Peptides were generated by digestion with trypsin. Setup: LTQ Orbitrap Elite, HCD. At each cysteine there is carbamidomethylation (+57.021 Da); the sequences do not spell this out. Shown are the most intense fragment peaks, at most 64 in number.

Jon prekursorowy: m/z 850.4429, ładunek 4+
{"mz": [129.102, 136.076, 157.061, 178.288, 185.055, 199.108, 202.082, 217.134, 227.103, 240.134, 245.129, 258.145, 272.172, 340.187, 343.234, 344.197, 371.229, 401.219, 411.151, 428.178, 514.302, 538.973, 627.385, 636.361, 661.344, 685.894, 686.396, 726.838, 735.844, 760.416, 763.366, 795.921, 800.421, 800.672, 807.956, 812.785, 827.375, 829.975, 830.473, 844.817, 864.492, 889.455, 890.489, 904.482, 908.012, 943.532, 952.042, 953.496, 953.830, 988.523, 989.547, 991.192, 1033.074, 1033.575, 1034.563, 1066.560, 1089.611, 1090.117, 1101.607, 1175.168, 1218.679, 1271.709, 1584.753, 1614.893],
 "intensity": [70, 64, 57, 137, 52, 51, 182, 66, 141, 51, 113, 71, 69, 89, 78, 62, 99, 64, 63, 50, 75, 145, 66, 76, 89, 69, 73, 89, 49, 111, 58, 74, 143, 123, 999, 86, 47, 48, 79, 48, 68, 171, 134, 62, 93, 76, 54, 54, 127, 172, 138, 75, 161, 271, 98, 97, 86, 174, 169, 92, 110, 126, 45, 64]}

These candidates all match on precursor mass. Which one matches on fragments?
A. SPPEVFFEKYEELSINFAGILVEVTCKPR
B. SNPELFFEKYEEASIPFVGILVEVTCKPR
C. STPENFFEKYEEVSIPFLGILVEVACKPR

The answer is B.

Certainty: 0.99
Annotated peaks: 136.076: Imm-Y; 185.055: b(2)-NH3+; 199.108: int. PE-CO; 202.082: b(2)+; 217.134: int. PF-CO; 227.103: int. PE; 240.134: int. EK-H2O; 245.129: int. PF; 258.145: int. EK; 272.172: y(2)+; 340.187: int. PEL; 344.197: int. PFV; 401.219: int. PFVG; 411.151: b(4)-NH3+; 428.178: b(4)+; 514.302: int. PFVGI; 538.973: y(14)+++; 627.385: int. PFVGIL; 636.361: y(11)++; 661.344: y(5)+; 685.894: y(12)++; 686.396: y(12)++ iso1; 760.416: y(6)+; 763.366: int. PELFFE; 807.956: y(14)++; 827.375: b(14)-H2O++; 864.492: y(15)++; 889.455: y(7)+; 904.482: y(23)+++; 908.012: y(16)++; 943.532: y(17)++; 953.496: y(24)+++; 953.830: y(24)+++ iso1; 988.523: y(8)+; 991.192: y(25)+++; 1066.560: y(27)+++; 1101.607: y(9)+; 1271.709: y(11)+; 1614.893: y(14)+